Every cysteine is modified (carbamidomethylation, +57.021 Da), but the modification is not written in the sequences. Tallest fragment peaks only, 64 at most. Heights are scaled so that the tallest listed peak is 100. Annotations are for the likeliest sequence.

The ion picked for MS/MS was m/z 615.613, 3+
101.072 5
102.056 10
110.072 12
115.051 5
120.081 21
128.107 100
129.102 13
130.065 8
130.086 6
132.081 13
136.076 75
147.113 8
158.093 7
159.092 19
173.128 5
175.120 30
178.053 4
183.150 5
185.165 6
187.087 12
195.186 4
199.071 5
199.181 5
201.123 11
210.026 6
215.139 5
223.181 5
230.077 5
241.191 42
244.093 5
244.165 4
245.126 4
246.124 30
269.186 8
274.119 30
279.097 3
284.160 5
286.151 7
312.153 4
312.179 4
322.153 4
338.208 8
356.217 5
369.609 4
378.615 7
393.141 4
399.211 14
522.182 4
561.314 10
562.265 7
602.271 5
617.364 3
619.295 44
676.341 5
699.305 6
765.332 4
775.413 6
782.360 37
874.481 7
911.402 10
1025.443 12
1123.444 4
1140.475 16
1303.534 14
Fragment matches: 102.056 imm(E); 110.072 imm(H); 128.107 a1; 136.076 imm(Y); 158.093 y1-NH3; 159.092 imm(W); 173.128 IS-CO internal; 175.120 y1; 201.123 IS internal; 230.077 DN internal; 241.191 a2; 244.093 NE internal; 246.124 SW-CO internal; 269.186 b2; 274.119 SW internal; 279.097 YD internal; 312.179 y2; 338.208 b3-H2O; 356.217 b3; 393.141 YDN internal; 399.211 y3; 522.182 YDNE internal; 602.271 y5-NH3; 619.295 y5; 765.332 y6-NH3; 782.360 y6; 911.402 y7; 1025.443 y8; 1123.444 y9-NH3; 1140.475 y9; 1303.534 y10
Best hit: [+42.0106]-LISWYDNEYGYSHR (confidence 0.99)
PTMs: acetylation on the N-terminus
Chemical formula: C85H113N21O26
Cleavages seen: 11 of 13
Protein: Glyceraldehyde-3-phosphate dehydrogenase, testis-specific (GAPDHS, O14556)
Location: 382-395
Residues whose order the peaks leave open: L1-I2, G10-Y11

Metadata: organism=Homo sapiens. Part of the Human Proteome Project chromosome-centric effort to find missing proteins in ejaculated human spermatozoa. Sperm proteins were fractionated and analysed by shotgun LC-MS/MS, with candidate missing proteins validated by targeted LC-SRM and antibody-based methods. Conditions of this sample: material: ejaculated spermatozoa. Proteins were subjected to digestion with trypsin. Ion dissociation was performed by HCD.